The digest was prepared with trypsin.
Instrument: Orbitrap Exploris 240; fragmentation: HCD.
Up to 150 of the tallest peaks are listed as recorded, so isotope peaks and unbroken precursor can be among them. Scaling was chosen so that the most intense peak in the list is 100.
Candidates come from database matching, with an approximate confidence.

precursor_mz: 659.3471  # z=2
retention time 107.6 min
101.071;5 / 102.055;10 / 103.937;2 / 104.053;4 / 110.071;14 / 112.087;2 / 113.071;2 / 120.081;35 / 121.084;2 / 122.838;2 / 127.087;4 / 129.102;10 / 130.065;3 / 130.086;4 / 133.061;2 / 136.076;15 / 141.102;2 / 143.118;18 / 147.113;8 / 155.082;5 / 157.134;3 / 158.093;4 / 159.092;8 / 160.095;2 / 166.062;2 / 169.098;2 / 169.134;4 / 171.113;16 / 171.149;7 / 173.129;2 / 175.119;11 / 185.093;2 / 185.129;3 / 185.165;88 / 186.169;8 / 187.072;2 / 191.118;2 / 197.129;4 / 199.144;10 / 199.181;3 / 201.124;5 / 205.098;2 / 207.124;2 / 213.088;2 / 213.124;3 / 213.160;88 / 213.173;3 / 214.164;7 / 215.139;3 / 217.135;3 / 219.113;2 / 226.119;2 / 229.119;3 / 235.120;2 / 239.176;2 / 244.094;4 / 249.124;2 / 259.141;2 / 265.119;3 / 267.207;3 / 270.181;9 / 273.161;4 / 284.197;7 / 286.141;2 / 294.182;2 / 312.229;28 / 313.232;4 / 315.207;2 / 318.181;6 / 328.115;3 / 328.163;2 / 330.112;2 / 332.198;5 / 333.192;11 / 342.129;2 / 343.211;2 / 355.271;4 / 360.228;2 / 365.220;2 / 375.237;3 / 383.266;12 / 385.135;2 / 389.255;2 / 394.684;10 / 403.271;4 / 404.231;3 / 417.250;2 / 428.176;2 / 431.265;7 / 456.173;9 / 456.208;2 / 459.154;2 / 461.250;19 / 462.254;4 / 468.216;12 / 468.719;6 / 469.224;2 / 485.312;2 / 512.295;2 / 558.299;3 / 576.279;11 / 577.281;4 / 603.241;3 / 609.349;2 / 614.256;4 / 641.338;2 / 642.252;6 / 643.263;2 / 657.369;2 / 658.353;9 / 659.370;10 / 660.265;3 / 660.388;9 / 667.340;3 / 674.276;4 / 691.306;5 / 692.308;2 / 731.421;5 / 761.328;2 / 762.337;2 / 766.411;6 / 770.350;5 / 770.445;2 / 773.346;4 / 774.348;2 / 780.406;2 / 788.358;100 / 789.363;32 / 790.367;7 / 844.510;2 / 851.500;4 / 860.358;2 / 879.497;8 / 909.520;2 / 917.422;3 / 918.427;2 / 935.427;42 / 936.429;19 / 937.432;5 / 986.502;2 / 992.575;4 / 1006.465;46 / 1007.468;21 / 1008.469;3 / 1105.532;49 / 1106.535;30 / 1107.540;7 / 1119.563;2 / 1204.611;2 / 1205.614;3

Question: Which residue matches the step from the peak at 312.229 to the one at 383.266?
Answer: The difference is 71.037, which corresponds to alanine (A), residue mass 71.037.

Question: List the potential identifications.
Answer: VIVAFPDDGAWK [very strong, 99%]

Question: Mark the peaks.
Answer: 147.113 = y1 +K, 333.192 = y2 +W, 404.231 = y3 +A, 461.250 = y4 +G, 576.279 = y5 +D, 691.306 = y6 +D, 788.358 = y7 +P, 394.684 = y7²⁺, 935.427 = y8 +F, 468.216 = y8²⁺, 1006.465 = y9 +A, 1105.532 = y10 +V, 213.160 = b2 +VI, 312.229 = b3 +V, 383.266 = b4 +A, 129.102 = y1-H2O, 130.086 = y1-NH3, 674.276 = y6-NH3, 770.350 = y7-H2O, 917.422 = y8-H2O, 185.165 = a2, 355.271 = a4, 143.118 = internal VA-CO, 171.113 = internal VA, 185.093 = internal PD-CO, 191.118 = internal AF-CO, 213.088 = internal PD, 219.113 = internal AF, 244.094 = internal DGA, 284.197 = internal IVA, 318.181 = internal VAF, 328.115 = internal PDD, 385.135 = internal PDDG, 431.265 = internal IVAF, 456.173 = internal PDDGA, 642.252 = internal PDDGAW, 120.081 = immonium F, 159.092 = immonium W, 121.084 = immonium F M+1, 160.095 = immonium W M+1, 186.169 = a2 M+1, 214.164 = b2 M+1, 313.232 = b3 M+1, 462.254 = y4 M+1, 468.719 = y8²⁺ M+1, 469.224 = y8²⁺ M+2, 577.281 = y5 M+1, 692.308 = y6 M+1, 789.363 = y7 M+1, 790.367 = y7 M+2, 918.427 = y8-H2O M+1, 936.429 = y8 M+1, 937.432 = y8 M+2, 1007.468 = y9 M+1, 1008.469 = y9 M+2, 1106.535 = y10 M+1, 1107.540 = y10 M+2

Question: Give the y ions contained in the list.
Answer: y1, y2, y3, y4, y5, y6, y7, y8, y9 and y10.

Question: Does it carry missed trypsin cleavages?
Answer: No missed sites.

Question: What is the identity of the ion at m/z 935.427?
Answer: The identity of the m/z 935.427 peak is y8: the last 8 residues (FPDDGAWK), charge 1+.

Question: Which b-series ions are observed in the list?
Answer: b2, b3 and b4.